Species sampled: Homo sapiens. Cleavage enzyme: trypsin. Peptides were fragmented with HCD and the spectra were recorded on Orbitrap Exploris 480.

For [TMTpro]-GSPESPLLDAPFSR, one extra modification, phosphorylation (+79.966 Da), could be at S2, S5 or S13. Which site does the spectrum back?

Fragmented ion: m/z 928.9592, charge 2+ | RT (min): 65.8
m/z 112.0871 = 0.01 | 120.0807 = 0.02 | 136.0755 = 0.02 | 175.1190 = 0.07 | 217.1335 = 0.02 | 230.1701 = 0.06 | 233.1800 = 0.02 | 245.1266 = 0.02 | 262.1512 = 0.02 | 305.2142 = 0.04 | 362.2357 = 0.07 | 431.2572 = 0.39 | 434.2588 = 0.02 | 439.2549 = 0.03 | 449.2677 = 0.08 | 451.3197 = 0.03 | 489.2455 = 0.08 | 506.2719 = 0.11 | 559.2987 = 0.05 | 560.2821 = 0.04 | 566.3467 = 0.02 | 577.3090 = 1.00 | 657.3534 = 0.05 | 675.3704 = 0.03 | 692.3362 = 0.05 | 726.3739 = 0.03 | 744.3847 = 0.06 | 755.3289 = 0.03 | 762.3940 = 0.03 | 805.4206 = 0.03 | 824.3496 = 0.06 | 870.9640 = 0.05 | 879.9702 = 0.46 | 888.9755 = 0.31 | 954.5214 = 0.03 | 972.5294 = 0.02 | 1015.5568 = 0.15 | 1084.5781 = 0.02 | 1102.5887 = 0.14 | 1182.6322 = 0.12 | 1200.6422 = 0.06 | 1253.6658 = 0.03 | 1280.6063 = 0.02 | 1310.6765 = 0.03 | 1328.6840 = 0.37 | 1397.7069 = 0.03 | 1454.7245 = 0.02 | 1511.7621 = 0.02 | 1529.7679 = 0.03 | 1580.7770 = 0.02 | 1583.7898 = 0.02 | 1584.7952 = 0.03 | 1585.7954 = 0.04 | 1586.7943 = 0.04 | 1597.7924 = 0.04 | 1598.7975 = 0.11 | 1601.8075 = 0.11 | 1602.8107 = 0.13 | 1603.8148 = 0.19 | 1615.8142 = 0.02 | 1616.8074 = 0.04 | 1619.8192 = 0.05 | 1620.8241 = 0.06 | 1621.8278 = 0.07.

With the modification at S2, the peptide reads [TMTpro]-GS[Phospho]PESPLLDAPFSR. The assignment to S2 agrees with b4 at 755.3289, y10 at 1102.5887 and y12 at 1328.6840, while the assignment to S5 does not. Putting the modification on S2 matches y5 at 577.3090, y9 at 1015.5568 and y12 at 1328.6840; putting it on S13 does not.

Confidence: secure
Interpreted peaks:
imm(R-NH3) 112.09
imm(F) 120.08
y1 175.12
y2-NH3 245.13
y2 262.15
tag ion 305.21
b1 362.24
b2-H3PO4 431.26
int(PLLD) 439.25
y4-NH3 489.25
y4 506.27
y5-H2O 559.30
y5-NH3 560.28
y5 577.31
b4-H3PO4 657.35
y6 692.34
b5-H3PO4 744.38
b4 755.33
y7 805.42
b5-H2O 824.35
prec-H3PO4++ 879.97
b7-H3PO4 954.52
y9 1015.56
y10-H2O 1084.58
y10 1102.59
b9-H3PO4 1182.63
b10-H3PO4 1253.67
b9 1280.61
y12-H2O 1310.68
y12 1328.68
y13-H3PO4 1397.71